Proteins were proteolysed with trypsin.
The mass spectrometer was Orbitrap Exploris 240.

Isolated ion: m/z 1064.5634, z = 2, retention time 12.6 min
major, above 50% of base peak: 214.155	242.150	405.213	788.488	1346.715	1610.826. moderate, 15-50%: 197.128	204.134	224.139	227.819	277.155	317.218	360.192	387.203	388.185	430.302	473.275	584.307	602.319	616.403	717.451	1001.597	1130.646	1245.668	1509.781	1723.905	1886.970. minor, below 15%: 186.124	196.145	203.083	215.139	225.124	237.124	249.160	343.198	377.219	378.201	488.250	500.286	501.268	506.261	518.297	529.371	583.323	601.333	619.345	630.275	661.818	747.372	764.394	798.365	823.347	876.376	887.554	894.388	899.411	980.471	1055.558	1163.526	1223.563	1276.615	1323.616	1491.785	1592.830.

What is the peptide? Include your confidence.
QLYLTYTDENVATSVILGK
Match confidence: secure

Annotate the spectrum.
| m/z | ion |
|---|---|
| 186.124 | y2-H2O |
| 197.128 | int(LT-H2O) |
| 204.134 | y2 |
| 214.155 | a2 |
| 215.139 | int(LT) |
| 224.139 | b2-H2O |
| 225.124 | b2-NH3 |
| 242.150 | b2 |
| 249.160 | int(LY-CO) |
| 277.155 | int(LY) |
| 317.218 | y3 |
| 360.192 | int(YLT-H2O) |
| 377.219 | a3 |
| 378.201 | int(YLT) |
| 387.203 | b3-H2O |
| 388.185 | b3-NH3 |
| 405.213 | b3 |
| 430.302 | y4 |
| 500.286 | b4-H2O |
| 501.268 | b4-NH3 |
| 518.297 | b4 |
| 529.371 | y5 |
| 601.333 | b5-H2O |
| 602.319 | b5-NH3 |
| 616.403 | y6 |
| 619.345 | b5 |
| 717.451 | y7 |
| 764.394 | b6-H2O |
| 788.488 | y8 |
| 887.554 | y9 |
| 980.471 | b8-H2O |
| 1001.597 | y10 |
| 1055.558 | prec-H2O 2+ |
| 1130.646 | y11 |
| 1223.563 | b10-H2O |
| 1245.668 | y12 |
| 1323.616 | b11-NH3 |
| 1346.715 | y13 |
| 1509.781 | y14 |
| 1592.830 | y15-H2O |
| 1610.826 | y15 |
| 1723.905 | y16 |
| 1886.970 | y17 |

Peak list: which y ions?
y2, y3, y4, y5, y6, y7, y8, y9, y10, y11, y12, y13, y14, y15, y16 and y17.

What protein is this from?
Major outer membrane protein (FZK63_00410, A0A5Y8WDG0), residues 122 to 140; number of other genes with the same peptide: 3.

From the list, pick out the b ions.
b2, b3, b4 and b5.

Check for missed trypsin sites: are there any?
Count: 0.